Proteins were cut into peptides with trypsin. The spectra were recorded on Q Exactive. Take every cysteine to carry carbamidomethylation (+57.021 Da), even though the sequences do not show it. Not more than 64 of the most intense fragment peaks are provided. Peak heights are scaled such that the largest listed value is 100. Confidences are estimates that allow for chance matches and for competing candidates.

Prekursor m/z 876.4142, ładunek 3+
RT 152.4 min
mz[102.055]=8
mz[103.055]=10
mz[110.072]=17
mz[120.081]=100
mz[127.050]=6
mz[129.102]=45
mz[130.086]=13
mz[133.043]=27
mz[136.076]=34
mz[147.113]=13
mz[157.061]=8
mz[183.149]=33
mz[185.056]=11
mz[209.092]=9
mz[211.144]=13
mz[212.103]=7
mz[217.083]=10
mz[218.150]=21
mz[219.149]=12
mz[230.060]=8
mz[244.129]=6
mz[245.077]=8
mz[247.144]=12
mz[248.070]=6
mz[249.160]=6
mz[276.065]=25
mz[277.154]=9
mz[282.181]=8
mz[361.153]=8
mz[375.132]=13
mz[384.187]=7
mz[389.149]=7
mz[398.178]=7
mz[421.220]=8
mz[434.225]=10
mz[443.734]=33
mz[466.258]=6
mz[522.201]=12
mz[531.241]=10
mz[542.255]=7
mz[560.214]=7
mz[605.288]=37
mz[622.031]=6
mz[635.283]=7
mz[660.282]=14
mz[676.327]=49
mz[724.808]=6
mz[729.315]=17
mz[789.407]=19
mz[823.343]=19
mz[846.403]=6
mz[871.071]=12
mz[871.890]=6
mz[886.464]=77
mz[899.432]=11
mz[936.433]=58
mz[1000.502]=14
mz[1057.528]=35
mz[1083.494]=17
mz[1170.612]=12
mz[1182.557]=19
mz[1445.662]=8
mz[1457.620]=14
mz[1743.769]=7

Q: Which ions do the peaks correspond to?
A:
| m/z | ion |
|---|---|
| 147.11 | y1+ +K |
| 218.15 | y2+ +A |
| 434.23 | y4+ +SE |
| 605.29 | y6+ +GN |
| 676.33 | y7+ +A |
| 789.41 | y8+ +L |
| 886.46 | y9+ +P |
| 443.73 | y9++ |
| 1000.50 | y10+ +N |
| 1057.53 | y11+ +G |
| 1170.61 | y12+ +I |
| 1445.66 | y14+ +CD |
| 846.40 | y16++ +FV |
| 531.24 | b5+ |
| 660.28 | b6+ +E |
| 823.34 | b7+ +Y |
| 936.43 | b8+ +I |
| 1083.49 | b9+ +F |
| 542.26 | b9++ |
| 1182.56 | b10+ +V |
| 1457.62 | b12+ +CD |
| 729.32 | b12++ |
| 129.10 | y1-H2O+ |
| 130.09 | y1-NH3+ |
| 384.19 | b4-H2O+ |
| 183.15 | int PL-CO |
| 211.14 | int PL |
| 212.10 | int NP |
| 217.08 | int SE |
| 219.15 | int FV-CO |
| 244.13 | int KD |
| 245.08 | int DE |
| 247.14 | int FV |
| 248.07 | int CD-CO |
| 249.16 | int YI-CO |
| 276.07 | int CD |
| 277.15 | int YI |
| 282.18 | int PLA |
| 375.13 | int VCD |
| 389.15 | int CDI |
| 522.20 | int FVCD |
| 102.06 | E immonium |
| 120.08 | F immonium |
| 133.04 | C(cam) immonium |
| 136.08 | Y immonium |

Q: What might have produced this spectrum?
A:
- TGKDEEYIFVCDIGNPLAGNSEAK [99%]

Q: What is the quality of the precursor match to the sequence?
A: -0.5 ppm, based on a calculated m/z of 876.4146.